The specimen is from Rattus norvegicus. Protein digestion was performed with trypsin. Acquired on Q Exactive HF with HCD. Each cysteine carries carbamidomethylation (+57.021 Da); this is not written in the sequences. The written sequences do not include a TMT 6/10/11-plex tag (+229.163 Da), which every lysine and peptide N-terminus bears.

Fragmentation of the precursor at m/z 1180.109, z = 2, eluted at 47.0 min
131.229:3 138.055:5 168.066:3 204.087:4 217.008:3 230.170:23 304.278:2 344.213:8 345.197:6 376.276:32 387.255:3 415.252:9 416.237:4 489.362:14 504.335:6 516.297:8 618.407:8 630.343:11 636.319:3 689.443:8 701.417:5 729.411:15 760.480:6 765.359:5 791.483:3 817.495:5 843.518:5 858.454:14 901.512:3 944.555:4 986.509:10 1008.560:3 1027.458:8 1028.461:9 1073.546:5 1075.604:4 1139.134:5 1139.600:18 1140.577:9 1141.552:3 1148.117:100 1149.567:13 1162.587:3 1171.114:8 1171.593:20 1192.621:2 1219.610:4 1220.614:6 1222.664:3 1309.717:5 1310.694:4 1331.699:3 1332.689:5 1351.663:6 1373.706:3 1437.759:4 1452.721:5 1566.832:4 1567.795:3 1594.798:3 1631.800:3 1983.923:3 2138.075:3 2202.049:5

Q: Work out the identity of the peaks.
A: 230.170 = cleaved tag, 344.213 = b1, 376.276 = y1, 387.255 = a2, 415.252 = b2, 489.362 = y2, 516.297 = b3, 618.407 = y3, 630.343 = b4, 689.443 = y4, 701.417 = a5, 729.411 = b5, 760.480 = y5, 843.518 = y6-CH4SO, 858.454 = b6, 986.509 = b7, 1008.560 = y7, 1073.546 = b8, 1075.604 = y8-CH4SO, 1139.600 = y8, 1148.117 = precursor-CH4SO²⁺, 1171.114 = precursor-H2O²⁺, 1171.593 = precursor-NH3²⁺, 1192.621 = a9, 1220.614 = b9, 1351.663 = b10, 1373.706 = y10, 1437.759 = y11-CH4SO, 1983.923 = b16

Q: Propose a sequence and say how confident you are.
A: NATNVEQSFMTM[Oxidation]AAEIK
Confidence: very strong, 99%
Lower-ranked matches: -

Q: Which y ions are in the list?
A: y1, y2, y3, y4, y5, y7, y8 and y10.

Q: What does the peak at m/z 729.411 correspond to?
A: The ion observed at m/z 729.411 is b5. It represents the first 5 residues (NATNV), charge 1+.